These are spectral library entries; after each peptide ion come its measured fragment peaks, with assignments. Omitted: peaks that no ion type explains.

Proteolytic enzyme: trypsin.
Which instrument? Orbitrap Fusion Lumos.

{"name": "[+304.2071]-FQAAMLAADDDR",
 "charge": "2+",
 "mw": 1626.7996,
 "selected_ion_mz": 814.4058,
 "ms2": [[1176.526, 23, "y11"], [1048.471, 20, "y10"], [1037.580, 13, "b7"], [977.437, 16, "y9"], [966.540, 25, "b6"], [853.454, 42, "b5"], [805.897, 9, "p-NH3++"], [722.414, 36, "b4"], [662.272, 13, "y6"], [651.379, 23, "b3"], [591.236, 9, "y5"], [580.341, 28, "b2"], [452.282, 36, "b1"], [424.287, 14, "a1"], [405.172, 56, "y3"], [305.214, 24, "whole tag"], [290.145, 100, "y2"], [175.118, 58, "y1"]]}
Probability: 0.99

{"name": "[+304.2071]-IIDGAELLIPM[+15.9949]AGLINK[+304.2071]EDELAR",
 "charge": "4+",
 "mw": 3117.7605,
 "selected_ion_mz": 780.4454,
 "ms2": [[1242.759, 7, "b9"], [1129.668, 20, "b8"], [1016.591, 40, "b7"], [939.007, 67, "y14++"], [907.008, 84, "y14-CH4SO++"], [903.509, 100, "b6"], [875.519, 5, "a6"], [816.965, 24, "y12++"], [774.468, 19, "b5"], [703.429, 21, "b4"], [646.406, 9, "b3"], [639.850, 12, "y8++"], [626.340, 17, "y14+++"], [531.382, 7, "b2"], [488.281, 12, "y4"], [418.298, 10, "b1"], [316.132, 6, "internal PM[+15.9949]A"], [245.095, 8, "internal PM[+15.9949]"], [175.119, 5, "y1"]]}
Probability: 0.99

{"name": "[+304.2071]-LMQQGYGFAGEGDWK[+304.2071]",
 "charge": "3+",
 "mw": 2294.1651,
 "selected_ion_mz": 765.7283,
 "ms2": [[1082.559, 40, "b7"], [1067.559, 17, "y7 iso1"], [1066.549, 17, "y7"], [1025.539, 16, "b6"], [997.541, 13, "a6"], [995.509, 34, "y6"], [862.476, 72, "b5"], [845.453, 10, "b5-NH3"], [809.447, 43, "y4"], [805.454, 32, "b4"], [752.425, 14, "y3"], [677.396, 56, "b3"], [637.399, 64, "y2"], [549.338, 59, "b2"], [451.319, 100, "y1"], [418.298, 56, "b1"], [390.302, 10, "a1"], [305.213, 15, "whole tag"], [136.075, 49, "immonium Y"], [120.081, 29, "immonium F"]]}
Probability: 0.99

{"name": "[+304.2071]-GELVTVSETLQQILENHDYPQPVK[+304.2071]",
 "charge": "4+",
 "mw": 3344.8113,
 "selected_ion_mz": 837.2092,
 "ms2": [[1237.638, 6, "b19++"], [1220.670, 7, "b9"], [1202.657, 8, "b9-H2O"], [1156.108, 8, "b18++"], [1119.619, 7, "b8"], [1035.613, 9, "y6"], [990.585, 7, "b7"], [934.500, 6, "y13-NH3++"], [903.545, 26, "b6"], [885.535, 11, "b6-H2O"], [878.980, 6, "y12++"], [872.550, 36, "y5"], [822.437, 9, "y11++"], [804.477, 28, "b5"], [786.467, 24, "b5-H2O"], [758.472, 5, "y4-NH3"], [703.430, 45, "b4"], [647.440, 100, "y3"], [604.361, 30, "b3"], [550.387, 10, "y2"], [491.277, 12, "b2"], [451.319, 38, "y1"], [436.779, 7, "y5++"], [324.224, 13, "y3++"], [226.118, 17, "internal PQ"]]}
Probability: 0.99

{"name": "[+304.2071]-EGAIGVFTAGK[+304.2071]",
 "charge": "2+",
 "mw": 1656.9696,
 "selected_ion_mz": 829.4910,
 "ms2": [[1224.714, 38, "y10"], [1079.596, 31, "b8"], [983.584, 52, "y7"], [831.489, 80, "b6"], [827.492, 88, "y5"], [732.420, 41, "b5"], [680.423, 47, "y4"], [675.400, 61, "b4"], [579.377, 33, "y3"], [562.315, 78, "b3"], [508.340, 51, "y2"], [451.321, 100, "y1"], [434.255, 46, "b1"], [305.214, 88, "whole tag"]]}
Probability: 0.99